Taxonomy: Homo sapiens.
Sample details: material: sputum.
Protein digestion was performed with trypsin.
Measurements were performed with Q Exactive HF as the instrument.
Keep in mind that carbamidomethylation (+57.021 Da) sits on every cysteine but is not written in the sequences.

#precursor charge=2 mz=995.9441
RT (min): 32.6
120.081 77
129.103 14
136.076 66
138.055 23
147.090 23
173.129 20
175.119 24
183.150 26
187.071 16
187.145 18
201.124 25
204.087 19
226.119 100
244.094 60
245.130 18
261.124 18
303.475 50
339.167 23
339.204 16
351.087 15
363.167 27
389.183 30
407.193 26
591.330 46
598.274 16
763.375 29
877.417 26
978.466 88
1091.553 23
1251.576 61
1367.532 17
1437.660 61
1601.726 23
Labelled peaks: 120.081 is F immonium, 136.076 is Y immonium, 175.119 is y1, 187.071 is b2, 244.094 is b3, 591.330 is y4, 763.375 is y6, 877.417 is y7, 978.466 is y8, 1091.553 is y9, 1251.576 is y10, 1437.660 is y11
Top hit: DAGFYWCLTNGDTLW[Oxidation]R, 70%